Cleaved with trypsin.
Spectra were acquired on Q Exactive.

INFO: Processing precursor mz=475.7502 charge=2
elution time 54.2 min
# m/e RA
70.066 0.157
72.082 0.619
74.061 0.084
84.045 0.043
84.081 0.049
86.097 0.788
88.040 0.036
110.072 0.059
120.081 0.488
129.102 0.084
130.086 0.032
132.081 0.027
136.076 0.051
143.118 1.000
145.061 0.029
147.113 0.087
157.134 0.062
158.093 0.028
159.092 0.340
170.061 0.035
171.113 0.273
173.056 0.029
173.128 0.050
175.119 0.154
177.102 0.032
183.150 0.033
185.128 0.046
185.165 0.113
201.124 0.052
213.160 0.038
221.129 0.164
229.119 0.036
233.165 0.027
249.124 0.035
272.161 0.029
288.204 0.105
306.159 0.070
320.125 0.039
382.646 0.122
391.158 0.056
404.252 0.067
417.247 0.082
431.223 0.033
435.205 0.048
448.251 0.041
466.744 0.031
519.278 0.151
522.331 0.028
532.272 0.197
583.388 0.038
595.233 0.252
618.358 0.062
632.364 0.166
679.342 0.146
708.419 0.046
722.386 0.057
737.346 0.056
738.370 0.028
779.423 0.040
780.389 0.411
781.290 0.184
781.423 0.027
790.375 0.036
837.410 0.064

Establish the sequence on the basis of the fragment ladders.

Precursor: m/z 475.7502; charge: 2+; neutral mass: 949.486 Da.

y ladder from the C-terminus, baseline water + proton = 19.018:
y1 175.119: +156.101 = R
y2 288.204: +113.085 = L/I
y3 417.247: +129.043 = E
y4 532.272: +115.025 = D
y5 679.342: +147.070 = F
y6 780.389: +101.047 = T
From the last y ion to the intact peptide (MH+): 170.10 = a gap that could be A + V, or G + L/I

b series, N-terminal residue first, counted from a proton (1.007):
b2 171.113: +170.106 = a gap that could be A + V, or G + L/I
b3 272.161: +101.048 = T

What the steps support is <170.106>TFDELR; they leave the rest open. Any L could be I.

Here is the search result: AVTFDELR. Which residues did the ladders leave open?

170.106 Da is AV, whose residues add up to 170.106.
The peptide's calculated mass is 949.487 Da.

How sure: near certain
Peak annotations: 72.082 is Imm-V, 74.061 is Imm-T, 84.045 is Imm-E-18, 86.097 is Imm-L/I, 88.040 is Imm-D, 120.081 is Imm-F, 143.118 is a2, 158.093 is y1-17, 171.113 is b2, 173.128 is internal VT-28, 175.119 is y1, 201.124 is internal VT, 221.129 is internal TF-28, 249.124 is internal TF, 272.161 is b3, 288.204 is y2, 417.247 is y3, 431.223 is y7-18^2, 466.744 is precursor-18^2, 532.272 is y4, 679.342 is y5, 780.389 is y6